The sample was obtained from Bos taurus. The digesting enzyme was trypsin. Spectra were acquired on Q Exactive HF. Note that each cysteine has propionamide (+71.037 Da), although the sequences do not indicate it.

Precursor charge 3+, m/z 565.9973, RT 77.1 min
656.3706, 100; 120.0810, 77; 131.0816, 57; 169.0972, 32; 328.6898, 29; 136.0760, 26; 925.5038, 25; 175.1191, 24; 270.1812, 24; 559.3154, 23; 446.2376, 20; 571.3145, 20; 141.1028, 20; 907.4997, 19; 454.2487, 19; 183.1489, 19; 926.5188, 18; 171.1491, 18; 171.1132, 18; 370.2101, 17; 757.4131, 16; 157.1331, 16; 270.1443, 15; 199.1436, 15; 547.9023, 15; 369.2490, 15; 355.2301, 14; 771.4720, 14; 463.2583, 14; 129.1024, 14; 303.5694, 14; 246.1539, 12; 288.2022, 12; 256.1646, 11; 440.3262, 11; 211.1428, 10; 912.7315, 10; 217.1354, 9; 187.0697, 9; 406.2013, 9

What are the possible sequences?
* IGVVVVGFPATPLAEAR (confidence 0.99)

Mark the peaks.
120.0810 -> imm F | 141.1028 -> int(PA-CO) | 169.0972 -> int(PA) | 171.1132 -> b2 | 171.1491 -> int(VV-CO) | 175.1191 -> y1 | 183.1489 -> int(PL-CO) | 199.1436 -> int(VV) | 211.1428 -> int(PL) | 246.1539 -> y2 | 256.1646 -> int(GVV) | 270.1443 -> int(PAT) | 270.1812 -> b3 | 328.6898 -> y6++ | 369.2490 -> b4 | 370.2101 -> y7-H2O++ | 446.2376 -> y4 | 454.2487 -> y9-H2O++ | 463.2583 -> y9++ | 559.3154 -> y5 | 656.3706 -> y6 | 757.4131 -> y7 | 771.4720 -> b8 | 907.4997 -> y9-H2O | 925.5038 -> y9

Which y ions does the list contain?
y1, y2, y4, y5, y6, y7 and y9.

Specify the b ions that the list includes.
b2, b3, b4 and b8.